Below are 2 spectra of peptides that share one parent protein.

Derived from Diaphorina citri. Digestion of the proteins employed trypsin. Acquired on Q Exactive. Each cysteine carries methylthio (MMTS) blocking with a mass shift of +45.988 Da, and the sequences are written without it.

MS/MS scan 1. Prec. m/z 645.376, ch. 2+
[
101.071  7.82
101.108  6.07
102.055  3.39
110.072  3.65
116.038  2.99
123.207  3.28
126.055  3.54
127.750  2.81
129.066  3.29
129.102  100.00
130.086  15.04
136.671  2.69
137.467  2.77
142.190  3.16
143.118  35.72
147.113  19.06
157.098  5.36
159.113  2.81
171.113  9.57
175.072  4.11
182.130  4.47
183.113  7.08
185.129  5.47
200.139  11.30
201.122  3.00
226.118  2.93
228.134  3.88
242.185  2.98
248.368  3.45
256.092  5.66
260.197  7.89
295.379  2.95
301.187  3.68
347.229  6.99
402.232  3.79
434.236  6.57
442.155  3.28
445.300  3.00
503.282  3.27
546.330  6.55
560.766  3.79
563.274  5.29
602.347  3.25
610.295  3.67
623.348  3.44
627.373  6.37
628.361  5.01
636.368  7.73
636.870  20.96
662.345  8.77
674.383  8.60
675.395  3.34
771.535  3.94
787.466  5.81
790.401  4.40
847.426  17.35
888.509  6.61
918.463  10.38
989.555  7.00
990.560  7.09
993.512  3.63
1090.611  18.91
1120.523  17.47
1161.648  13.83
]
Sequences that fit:
  KATTTLQQASLK [confident, 99%]
Fragment annotation: 101.07: immonium Q; 101.11: a1; 129.10: y1-H2O; 130.09: y1-NH3; 147.11: y1; 182.13: b2-H2O; 183.11: b2-NH3; 200.14: b2; 242.19: y2-H2O; 260.20: y2; 301.19: b3; 347.23: y3; 402.23: b4; 503.28: b5; 546.33: y5; 636.37: p-H2O++; 674.38: y6; 787.47: y7; 888.51: y8; 989.56: y9; 990.56: y9 isotope; 1090.61: y10; 1161.65: y11

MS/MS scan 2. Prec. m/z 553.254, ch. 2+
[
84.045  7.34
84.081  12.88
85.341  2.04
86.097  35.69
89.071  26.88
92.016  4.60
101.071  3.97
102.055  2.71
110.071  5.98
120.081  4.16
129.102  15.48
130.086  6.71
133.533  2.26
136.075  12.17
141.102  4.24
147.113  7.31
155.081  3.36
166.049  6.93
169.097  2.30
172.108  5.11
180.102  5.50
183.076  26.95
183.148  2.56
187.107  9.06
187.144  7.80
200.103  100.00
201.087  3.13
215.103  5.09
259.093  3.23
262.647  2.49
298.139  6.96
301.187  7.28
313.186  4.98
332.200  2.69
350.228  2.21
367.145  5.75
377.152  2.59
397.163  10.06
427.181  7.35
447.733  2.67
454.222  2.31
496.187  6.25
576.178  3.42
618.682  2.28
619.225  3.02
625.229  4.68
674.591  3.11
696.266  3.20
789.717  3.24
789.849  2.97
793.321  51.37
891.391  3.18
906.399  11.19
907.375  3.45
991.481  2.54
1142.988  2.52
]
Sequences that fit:
  AQLPAEECAK [confident, 99%]
Fragment annotation: 84.05: immonium E-H2O; 84.08: immonium K-NH3; 86.10: immonium L/I; 101.07: immonium Q; 102.06: immonium E; 129.10: y1-H2O; 130.09: y1-NH3; 141.10: PA-CO internal; 147.11: y1; 169.10: PA internal; 172.11: a2; 183.08: b2-NH3; 200.10: b2; 201.09: AE internal; 259.09: EE internal; 298.14: PAE internal; 313.19: b3; 367.15: y3; 397.16: y7++; 427.18: PAEE internal; 496.19: y4; 576.18: PAEEC internal; 625.23: y5; 696.27: y6; 793.32: y7; 906.40: y8

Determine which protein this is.
Heat shock 70 kDa protein cognate 5 isoform X1 (LOC103513529, A0A1S4EGT6).

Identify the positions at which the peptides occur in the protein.
AQLPAEECAK (606-615), KATTTLQQASLK (640-651).

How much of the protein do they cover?
The peptides include 22 of the 692 residues of the protein (3%).